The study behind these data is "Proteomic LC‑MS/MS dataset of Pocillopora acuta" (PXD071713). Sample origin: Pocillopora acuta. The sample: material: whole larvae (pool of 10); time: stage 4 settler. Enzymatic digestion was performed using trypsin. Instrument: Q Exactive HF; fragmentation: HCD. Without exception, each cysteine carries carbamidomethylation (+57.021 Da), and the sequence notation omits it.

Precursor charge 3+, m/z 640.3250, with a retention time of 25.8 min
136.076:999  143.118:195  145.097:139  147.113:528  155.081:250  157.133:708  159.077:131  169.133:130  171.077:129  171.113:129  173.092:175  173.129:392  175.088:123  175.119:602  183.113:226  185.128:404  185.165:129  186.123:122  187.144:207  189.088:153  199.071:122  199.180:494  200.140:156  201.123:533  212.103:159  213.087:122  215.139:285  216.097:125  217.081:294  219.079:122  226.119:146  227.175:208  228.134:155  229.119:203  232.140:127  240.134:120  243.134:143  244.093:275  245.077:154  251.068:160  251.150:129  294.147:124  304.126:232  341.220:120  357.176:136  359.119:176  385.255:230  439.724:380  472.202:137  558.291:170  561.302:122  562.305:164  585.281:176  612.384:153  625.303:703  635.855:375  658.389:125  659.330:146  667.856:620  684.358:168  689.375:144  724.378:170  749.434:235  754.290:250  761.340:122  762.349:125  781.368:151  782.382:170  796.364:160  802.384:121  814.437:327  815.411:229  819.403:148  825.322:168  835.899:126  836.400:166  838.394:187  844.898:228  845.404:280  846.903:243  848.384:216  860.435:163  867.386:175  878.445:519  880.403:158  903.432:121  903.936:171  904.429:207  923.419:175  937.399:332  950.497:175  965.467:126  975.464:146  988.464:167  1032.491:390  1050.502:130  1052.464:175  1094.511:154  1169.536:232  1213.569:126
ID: ILNVEHDAEDVDLTHAK
How sure: 90%
Modifications: none; Molecular formula: C82H131N23O30; Calculated monoisotopic mass: 1917.9432 Da; Mass error: +5.2 ppm; Cleavages seen: 6 of 16; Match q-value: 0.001; Observed mass: 1917.953 Da
Assignments: [(201.12, "y2-NH3"), (147.11, "y1"), (199.18, "a2"), (846.90, "y15++"), (227.18, "b2"), (838.39, "y15-NH3++"), (903.94, "y16++ isotope"), (684.36, "y6"), (200.14, "y2-H2O"), (781.37, "y14-NH3++"), (689.38, "b6-NH3"), (1213.57, "y11"), (903.43, "y16++"), (341.22, "b3")]